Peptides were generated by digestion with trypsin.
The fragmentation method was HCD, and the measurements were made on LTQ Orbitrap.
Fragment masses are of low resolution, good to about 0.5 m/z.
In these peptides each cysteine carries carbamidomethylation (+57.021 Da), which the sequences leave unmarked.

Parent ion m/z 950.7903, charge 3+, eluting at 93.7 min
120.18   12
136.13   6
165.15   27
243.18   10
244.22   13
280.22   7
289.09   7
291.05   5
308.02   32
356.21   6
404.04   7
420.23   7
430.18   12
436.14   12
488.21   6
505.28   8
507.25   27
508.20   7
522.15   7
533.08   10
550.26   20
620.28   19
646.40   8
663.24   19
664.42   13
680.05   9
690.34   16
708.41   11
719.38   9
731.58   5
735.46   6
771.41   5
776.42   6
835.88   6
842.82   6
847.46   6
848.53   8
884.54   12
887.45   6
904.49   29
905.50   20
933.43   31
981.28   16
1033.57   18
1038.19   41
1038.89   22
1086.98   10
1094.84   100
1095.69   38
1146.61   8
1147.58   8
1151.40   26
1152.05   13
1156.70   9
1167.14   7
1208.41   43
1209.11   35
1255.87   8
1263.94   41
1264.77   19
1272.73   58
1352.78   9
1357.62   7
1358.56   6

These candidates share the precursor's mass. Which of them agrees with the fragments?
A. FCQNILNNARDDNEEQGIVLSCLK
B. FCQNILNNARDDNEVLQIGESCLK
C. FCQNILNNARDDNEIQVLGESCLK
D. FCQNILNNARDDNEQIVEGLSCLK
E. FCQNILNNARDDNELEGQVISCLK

Choice E (FCQNILNNARDDNELEGQVISCLK).

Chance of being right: 99%
Peaks accounted for: 1094.84 y19 2+, 1208.41 y21 2+, 1038.19 y18 2+, 308.02 b2, 904.49 y8, 507.25 y4, 1151.40 y20 2+, 905.50 y8 13C, 550.26 b4, 620.28 y5, 663.24 b5, 1033.57 y9, 981.28 y17 2+, 436.14 b3, 533.08 b4-NH3, 243.18 y2-NH3, 719.38 y6, 1352.78 b23 2+, 848.53 y22 3+, 1146.61 y10, 508.20 y4 13C, 280.22 a2, 522.15 a4, 420.23 y3, 847.46 y7, 776.42 b6, 887.45 y8-NH3, 291.05 b2-NH3, 731.58 b12 2+